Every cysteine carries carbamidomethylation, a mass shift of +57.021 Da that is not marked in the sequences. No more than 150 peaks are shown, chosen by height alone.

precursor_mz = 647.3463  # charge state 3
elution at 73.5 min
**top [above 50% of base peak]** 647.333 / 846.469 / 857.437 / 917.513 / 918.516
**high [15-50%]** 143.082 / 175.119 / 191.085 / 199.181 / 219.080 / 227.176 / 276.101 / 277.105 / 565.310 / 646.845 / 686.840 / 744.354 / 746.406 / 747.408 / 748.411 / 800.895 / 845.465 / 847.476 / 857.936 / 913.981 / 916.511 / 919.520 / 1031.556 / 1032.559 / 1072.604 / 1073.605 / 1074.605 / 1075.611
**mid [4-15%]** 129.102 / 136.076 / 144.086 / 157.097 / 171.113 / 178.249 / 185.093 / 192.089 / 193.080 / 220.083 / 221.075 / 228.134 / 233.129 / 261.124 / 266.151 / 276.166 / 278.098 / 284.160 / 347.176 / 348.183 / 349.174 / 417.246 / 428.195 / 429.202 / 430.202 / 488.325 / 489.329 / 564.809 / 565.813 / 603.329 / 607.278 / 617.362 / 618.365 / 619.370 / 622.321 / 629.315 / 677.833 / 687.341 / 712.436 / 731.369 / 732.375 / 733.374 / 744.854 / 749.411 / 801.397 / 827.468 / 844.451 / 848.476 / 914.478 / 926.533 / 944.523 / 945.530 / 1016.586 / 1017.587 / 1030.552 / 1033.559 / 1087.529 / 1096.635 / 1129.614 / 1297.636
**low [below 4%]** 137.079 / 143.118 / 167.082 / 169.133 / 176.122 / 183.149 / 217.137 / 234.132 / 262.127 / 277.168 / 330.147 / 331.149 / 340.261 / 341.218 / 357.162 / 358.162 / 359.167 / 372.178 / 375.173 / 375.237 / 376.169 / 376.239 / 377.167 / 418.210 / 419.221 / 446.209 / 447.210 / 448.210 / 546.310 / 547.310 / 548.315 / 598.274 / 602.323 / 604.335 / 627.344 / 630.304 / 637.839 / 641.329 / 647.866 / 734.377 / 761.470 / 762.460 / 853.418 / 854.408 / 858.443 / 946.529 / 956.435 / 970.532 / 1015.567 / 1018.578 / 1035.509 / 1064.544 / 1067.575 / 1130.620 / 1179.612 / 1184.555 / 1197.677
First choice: ILLIDERPEEVTDIER
Probability: 99%
Precursor error: -4.7 ppm | Matched intensity: 23% | Neutral mass: 1939.017 Da | Order not fixed by the main ion series: P8-D13, I14-E15
Annotation: y1 at 175.119 | y1 isotope at 176.122 | a2 at 199.181 | b2 at 227.176 | b3 at 340.261 | IDE internal at 358.162 | y3 at 417.246 | y10++ at 622.321 | y11-H2O++ at 677.833 | y11++ at 686.840 | y11++ isotope at 687.341 | y12++ at 744.354 | y12++ isotope at 744.854 | y13++ at 800.895 | y13++ isotope at 801.397 | y14++ at 857.437 | y14++ isotope at 857.936 | y14++ 2nd isotope at 858.443 | y15++ at 913.981 | y15++ isotope at 914.478 | y9 at 1087.529

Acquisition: The sample was prepared from Moorella thermoacetica ATCC 39073. Conditions of this sample: strain: ATCC 39073. Cleaved with trypsin. Mass spectrometer Orbitrap Fusion Lumos, fragmentation HCD.